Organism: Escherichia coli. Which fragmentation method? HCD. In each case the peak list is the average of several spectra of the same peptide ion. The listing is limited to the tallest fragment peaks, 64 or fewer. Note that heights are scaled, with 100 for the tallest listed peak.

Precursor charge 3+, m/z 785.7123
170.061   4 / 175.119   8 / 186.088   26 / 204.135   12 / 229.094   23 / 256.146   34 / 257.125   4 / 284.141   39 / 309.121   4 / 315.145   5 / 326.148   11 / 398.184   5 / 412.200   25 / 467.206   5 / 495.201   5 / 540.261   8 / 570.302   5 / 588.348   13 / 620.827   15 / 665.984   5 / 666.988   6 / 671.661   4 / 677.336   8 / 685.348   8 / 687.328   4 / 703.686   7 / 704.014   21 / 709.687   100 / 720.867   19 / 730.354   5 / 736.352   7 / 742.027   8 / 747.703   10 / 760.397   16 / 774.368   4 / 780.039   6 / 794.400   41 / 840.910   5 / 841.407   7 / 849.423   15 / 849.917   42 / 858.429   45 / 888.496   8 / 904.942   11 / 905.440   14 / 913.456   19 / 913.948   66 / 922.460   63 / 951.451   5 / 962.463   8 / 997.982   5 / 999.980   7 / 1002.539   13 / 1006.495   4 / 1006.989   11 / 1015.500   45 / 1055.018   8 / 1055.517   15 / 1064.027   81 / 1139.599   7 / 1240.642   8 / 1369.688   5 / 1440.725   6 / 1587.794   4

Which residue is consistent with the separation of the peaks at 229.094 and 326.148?
Here the gap is 97.054, a match for proline (P) with its residue mass of 97.053.

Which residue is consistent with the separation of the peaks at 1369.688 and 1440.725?
The separation is 71.037, consistent with alanine (A) at residue mass 71.037.

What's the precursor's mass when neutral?
Multiplying (m/z − 1.00728) by 3 gives a neutral mass of 2354.115 Da.

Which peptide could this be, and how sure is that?
[Carbamyl]-ANPWQQFAETHNKGDRVEGK
Chance of being right: 99%

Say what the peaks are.
204.14 y2 | 229.09 b2 | 256.15 internal PW-CO | 257.13 internal QQ | 284.14 internal PW | 309.12 b3-NH3 | 315.15 internal WQ | 326.15 b3 | 398.18 internal NPW | 412.20 internal PWQ | 495.20 b4-NH3 | 540.26 internal PWQQ | 570.30 y10(2+) | 588.35 y5 | 620.83 y11(2+) | 677.34 y17(3+) | 685.35 y12(2+) | 687.33 internal PWQQF | 709.69 y18(3+) | 720.87 y13(2+) | 747.70 y19(3+) | 760.40 y7 | 780.04 precursor-NH3(3+) | 794.40 y14(2+) | 849.42 y15-H2O(2+) | 849.92 y15-NH3(2+) | 858.43 y15(2+) | 888.50 y8 | 913.46 y16-H2O(2+) | 913.95 y16-NH3(2+) | 922.46 y16(2+) | 1002.54 y9 | 1006.50 y17-H2O(2+) | 1006.99 y17-NH3(2+) | 1015.50 y17(2+) | 1055.02 y18-H2O(2+) | 1055.52 y18-NH3(2+) | 1064.03 y18(2+) | 1139.60 y10 | 1240.64 y11 | 1369.69 y12 | 1440.73 y13 | 1587.79 y14